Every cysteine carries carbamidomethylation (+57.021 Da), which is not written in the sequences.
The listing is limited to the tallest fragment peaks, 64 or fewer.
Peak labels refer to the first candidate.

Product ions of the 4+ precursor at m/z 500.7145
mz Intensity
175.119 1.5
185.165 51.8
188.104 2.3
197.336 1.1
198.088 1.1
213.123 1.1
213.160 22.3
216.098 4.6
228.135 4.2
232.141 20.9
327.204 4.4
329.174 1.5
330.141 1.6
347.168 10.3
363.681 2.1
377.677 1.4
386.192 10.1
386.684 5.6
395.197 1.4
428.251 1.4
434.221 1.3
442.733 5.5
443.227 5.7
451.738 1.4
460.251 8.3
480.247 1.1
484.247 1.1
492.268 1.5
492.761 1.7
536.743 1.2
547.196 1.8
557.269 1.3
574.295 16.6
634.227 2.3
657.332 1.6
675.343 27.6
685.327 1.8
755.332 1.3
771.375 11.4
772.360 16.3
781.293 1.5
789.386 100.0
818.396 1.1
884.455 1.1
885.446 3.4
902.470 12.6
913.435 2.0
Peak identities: 536.743 y9²⁺; 547.196 b4; 634.227 b5; 781.293 b6
ID: CRDDSFFGETSHNYHK [90%]
Elemental formula: C85H118N26O29S | Precursor error: +0.5 ppm | Explained intensity: 2% | Protein match: Matrin-3 (MATR3, P43243) | Protein positions: 230-245 | Taxon: Homo sapiens | Measured neutral mass: 1998.829 Da | Residues whose order the peaks leave open: C1-D4, G8-K16

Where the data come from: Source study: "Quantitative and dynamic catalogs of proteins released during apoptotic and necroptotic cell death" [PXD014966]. The sample material stems from Homo sapiens. Urea denaturation and sonication, DTT reduction, iodoacetamide alkylation, LysC/trypsin overnight digestion, C18 StageTip cleanup; label-free LC-MS/MS on Orbitrap instruments. Protease for the digest: trypsin. Tandem mass spectra were obtained by HCD.